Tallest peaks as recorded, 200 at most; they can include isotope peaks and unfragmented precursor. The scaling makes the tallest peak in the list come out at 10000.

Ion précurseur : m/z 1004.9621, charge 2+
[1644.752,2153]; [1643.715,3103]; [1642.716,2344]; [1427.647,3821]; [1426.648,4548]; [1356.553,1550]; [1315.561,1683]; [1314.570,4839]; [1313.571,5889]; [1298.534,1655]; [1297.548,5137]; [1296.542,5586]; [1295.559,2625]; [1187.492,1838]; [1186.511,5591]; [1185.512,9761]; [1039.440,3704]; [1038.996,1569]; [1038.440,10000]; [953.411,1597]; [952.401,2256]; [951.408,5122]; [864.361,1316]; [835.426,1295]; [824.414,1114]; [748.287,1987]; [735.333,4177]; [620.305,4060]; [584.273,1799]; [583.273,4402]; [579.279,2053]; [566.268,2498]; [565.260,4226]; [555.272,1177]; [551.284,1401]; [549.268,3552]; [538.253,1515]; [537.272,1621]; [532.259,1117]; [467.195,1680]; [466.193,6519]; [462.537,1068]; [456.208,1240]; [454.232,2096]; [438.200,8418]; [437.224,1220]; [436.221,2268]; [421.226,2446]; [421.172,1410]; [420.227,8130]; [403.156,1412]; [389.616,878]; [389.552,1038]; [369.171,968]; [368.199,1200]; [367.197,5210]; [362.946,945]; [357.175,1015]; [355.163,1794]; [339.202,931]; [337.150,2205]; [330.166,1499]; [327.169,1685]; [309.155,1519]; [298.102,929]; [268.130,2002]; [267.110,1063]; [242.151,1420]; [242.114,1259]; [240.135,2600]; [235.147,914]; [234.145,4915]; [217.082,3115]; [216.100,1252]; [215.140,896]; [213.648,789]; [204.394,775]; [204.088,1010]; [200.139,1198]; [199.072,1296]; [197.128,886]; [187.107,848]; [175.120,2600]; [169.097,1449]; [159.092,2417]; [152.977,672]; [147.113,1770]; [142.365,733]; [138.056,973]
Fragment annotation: 147.113 y1 +K, 234.145 y2 +S, 420.227 y3 +W, 549.268 y4 +E, 620.305 y5 +A, 735.333 y6 +D, 951.408 y8 +SE, 1038.440 y9 +S, 1185.512 y10 +F, 1313.571 y11 +Q, 1426.648 y12 +I, 1642.716 y14 +SE, 268.130 b3 +N(-nh3)GL, 367.197 b4 +V, 454.232 b5 +S, 583.273 b6 +E, 824.414 b8 +IQ, 1295.559 y11-H2O, 1296.542 y11-NH3, 436.221 b5-H2O, 565.260 b6-H2O, 240.135 a3, 339.202 a4, 169.097 VS-H2O internal, 187.107 VS internal, 199.072 SE-H2O internal, 217.082 SE internal, 242.151 IQ internal, 330.166 SEI internal, 159.092 immonium W, 235.147 y2 isotope, 368.199 b4 isotope, 421.226 y3 isotope, 437.224 b5-H2O isotope, 566.268 b6-H2O isotope, 584.273 b6 isotope, 1039.440 y9 isotope, 1186.511 y10 isotope, 1297.548 y11-NH3 isotope, 1314.570 y11 isotope, 1427.647 y12 isotope, 1643.715 y14 isotope
Candidates:
1) N(-nh3)GLVSEIQFSSEDAEWSK (favoured, 70%)
2) anything else (outside chance, 30%)

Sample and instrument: Cleaved with trypsin. Fragmentation method: HCD.